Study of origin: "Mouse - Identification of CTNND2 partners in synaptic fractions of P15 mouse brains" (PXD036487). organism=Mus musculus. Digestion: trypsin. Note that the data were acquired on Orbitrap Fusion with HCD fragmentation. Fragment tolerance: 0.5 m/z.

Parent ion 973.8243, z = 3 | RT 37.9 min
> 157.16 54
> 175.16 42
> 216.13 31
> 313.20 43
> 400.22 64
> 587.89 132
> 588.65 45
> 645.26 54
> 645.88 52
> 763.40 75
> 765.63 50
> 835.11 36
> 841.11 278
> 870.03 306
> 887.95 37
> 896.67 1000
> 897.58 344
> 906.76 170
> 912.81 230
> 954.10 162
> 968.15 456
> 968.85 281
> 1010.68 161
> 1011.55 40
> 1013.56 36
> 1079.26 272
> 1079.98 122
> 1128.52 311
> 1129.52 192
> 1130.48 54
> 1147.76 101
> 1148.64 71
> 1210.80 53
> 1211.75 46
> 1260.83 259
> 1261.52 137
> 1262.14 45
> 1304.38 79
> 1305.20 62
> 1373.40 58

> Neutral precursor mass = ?
The value is 2918.451 Da, the product of (m/z − 1.00728) and 3.

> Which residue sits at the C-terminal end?
Arginine [R].

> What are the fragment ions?
175.16 y1
313.20 b3
400.22 b4
587.89 y9^2
645.26 y10^2
763.40 b7
765.63 y18^3
841.11 y20^3
870.03 y21^3
896.67 y14^2
912.81 y22^3
954.10 y15^2
968.15 precursor-H2O^3
1010.68 y16^2
1013.56 b9
1079.26 y17^2
1128.52 b10
1129.52 b10 M+1
1147.76 y18^2
1210.80 b20^2
1260.83 y20^2
1304.38 y21^2
1373.40 b23^2

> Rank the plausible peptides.
ALQSPEHHIDPIYEDRVYQKPPMR
Confidence in the match: high, 99%

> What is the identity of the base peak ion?
The peak at m/z 896.67 is the ion y14^2, which here means the last 14 residues (PIYEDRVYQKPPMR), charge 2+.

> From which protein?
Catenin delta-2 (Ctnnd2, O35927), residues 409 to 432.

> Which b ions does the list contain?
b3, b4, b7, b9, b10, b20 and b23.

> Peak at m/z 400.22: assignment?
mz=400.22; ion=b4; description=the first 4 residues (ALQS), charge 1+